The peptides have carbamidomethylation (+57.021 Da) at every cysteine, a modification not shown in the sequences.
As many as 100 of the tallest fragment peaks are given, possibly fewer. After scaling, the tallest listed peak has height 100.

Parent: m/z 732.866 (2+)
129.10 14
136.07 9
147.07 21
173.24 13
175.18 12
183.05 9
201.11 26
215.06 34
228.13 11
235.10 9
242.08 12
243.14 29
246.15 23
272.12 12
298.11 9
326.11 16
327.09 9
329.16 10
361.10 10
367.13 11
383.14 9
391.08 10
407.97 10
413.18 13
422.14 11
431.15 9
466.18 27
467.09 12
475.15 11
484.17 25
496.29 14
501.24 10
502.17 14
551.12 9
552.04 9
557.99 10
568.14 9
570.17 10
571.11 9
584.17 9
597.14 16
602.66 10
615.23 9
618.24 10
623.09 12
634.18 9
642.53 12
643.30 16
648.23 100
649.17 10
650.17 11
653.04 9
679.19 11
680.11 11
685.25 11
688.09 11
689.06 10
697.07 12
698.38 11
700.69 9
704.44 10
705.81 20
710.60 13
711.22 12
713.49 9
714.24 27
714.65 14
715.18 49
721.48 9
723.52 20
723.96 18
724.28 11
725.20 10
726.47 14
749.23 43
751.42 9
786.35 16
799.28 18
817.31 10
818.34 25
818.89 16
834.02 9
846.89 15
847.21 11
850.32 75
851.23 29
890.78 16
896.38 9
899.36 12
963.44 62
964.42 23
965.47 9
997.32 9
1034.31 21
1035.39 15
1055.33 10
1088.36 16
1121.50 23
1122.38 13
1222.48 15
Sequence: ELTSALTTPEM(ox)QK 0.99
Share of listed intensity explained: 39% | Bond coverage: 10 of 12 | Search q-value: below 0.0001 | Protein match: Homologous-pairing protein 2 homolog (Psmc3ip, O35047) | Protein positions: 116-128 | Protein's organism: Mus musculus | Measured neutral mass: 1463.717 Da | Residues the ladder does not order: E1-L2, M11-Q12
Assignments: 147.07 is y1, 422.14 is y3, 551.12 is y4, 648.23 is y5, 749.23 is y6, 850.32 is y7, 963.44 is y8, 1121.50 is y10, 1222.48 is y11, 243.14 is b2, 431.15 is b4, 502.17 is b5, 615.23 is b6, 817.31 is b8, 129.10 is y1-H2O, 326.11 is b3-H2O, 413.18 is b4-H2O, 484.17 is b5-H2O, 896.38 is b9-H2O, 215.06 is a2, 723.96 is prec-H2O++, 649.17 is y5 iso1, 851.23 is y7 iso1, 964.42 is y8 iso1, 1122.38 is y10 iso1

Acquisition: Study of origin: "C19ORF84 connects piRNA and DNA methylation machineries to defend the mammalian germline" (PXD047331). Sample organism: Mus musculus. Peptides were produced with trypsin as the protease. Instrument used: Orbitrap Fusion Lumos. Fragmentation used: HCD. Fragment m/z values are accurate only to about 0.5.